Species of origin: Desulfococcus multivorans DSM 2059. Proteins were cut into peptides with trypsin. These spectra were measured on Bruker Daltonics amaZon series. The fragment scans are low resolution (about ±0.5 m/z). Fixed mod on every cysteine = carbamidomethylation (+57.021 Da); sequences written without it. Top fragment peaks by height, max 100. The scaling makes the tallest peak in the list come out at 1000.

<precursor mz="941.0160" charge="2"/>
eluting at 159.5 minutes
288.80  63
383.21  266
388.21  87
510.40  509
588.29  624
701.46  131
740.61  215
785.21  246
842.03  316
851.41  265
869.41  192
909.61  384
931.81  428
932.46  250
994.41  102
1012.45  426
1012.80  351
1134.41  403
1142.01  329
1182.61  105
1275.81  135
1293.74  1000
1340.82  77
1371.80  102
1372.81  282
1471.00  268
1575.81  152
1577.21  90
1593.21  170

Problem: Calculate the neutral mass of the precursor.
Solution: Computed: 1880.017 Da. Method: (m/z − 1.00728) × 2.

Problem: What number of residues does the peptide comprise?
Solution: Its length is 18 residues.

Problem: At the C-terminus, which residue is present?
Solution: It is arginine (R).

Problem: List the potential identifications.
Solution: VVLVVDDEPDVISIVGGR
Est. probability: 0.99

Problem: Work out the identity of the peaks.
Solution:
a4: 383.21
y4: 388.21
b5: 510.40
y6: 588.29
y7: 701.46
b7: 740.61
y16^2: 842.03
b8-H2O: 851.41
b8: 869.41
precursor-H2O^2: 931.81
y10: 1012.45
y11: 1142.01
b12-H2O: 1275.81
b12: 1293.74
y13: 1371.80
y14: 1471.00
b15: 1593.21

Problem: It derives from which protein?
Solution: Response regulator receiver protein (dsmv_0506, S7TGC7), residues 5 to 22.